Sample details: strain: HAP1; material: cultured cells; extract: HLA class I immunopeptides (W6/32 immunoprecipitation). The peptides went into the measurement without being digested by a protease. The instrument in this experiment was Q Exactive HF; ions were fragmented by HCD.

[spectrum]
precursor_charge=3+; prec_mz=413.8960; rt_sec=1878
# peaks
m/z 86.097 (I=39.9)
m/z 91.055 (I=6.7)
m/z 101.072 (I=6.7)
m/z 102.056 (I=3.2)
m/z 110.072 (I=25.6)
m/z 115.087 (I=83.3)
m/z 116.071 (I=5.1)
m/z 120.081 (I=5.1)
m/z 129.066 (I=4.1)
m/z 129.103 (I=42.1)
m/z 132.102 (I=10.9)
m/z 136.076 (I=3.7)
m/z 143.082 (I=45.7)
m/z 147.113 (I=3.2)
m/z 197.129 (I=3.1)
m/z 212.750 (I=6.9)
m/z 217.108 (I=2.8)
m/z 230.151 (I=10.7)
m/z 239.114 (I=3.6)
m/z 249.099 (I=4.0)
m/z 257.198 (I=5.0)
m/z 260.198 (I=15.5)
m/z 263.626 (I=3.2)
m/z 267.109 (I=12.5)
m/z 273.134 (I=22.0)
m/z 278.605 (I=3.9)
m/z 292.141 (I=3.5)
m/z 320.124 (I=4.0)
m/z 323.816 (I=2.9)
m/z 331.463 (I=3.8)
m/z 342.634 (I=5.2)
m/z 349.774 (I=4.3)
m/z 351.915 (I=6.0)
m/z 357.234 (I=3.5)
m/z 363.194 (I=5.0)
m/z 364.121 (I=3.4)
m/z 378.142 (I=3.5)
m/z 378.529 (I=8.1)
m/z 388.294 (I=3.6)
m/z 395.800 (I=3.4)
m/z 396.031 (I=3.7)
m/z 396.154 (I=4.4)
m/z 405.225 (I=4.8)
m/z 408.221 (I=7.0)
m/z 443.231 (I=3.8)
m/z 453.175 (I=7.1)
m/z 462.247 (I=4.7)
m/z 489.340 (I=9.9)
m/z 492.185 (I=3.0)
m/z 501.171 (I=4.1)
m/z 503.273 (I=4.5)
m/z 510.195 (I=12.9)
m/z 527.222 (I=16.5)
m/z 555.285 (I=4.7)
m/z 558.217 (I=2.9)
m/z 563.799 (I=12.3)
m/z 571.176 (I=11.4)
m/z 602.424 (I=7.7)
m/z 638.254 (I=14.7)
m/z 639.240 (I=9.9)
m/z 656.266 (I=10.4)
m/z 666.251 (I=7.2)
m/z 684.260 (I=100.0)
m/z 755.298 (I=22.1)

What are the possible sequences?
HEEGGQLTKKL (secure, 99%)

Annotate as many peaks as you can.
86.097: imm L/I, 101.072: imm Q, 102.056: imm E, 110.072: imm H, 132.102: y1, 239.114: a2, 249.099: b2-H2O, 260.198: y2, 267.109: b2, 357.234: y6-NH3 2+, 378.142: b3-H2O, 388.294: y3, 396.154: b3, 408.221: p-NH3 3+, 453.175: b4, 489.340: y4, 492.185: b5-H2O, 510.195: b5, 602.424: y5, 638.254: b6

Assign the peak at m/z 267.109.
Assignment for m/z 267.109: b2, i.e. the first 2 residues (HE), charge 1+.

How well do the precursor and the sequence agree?
Error +3.4 ppm vs. calculated m/z 413.8946.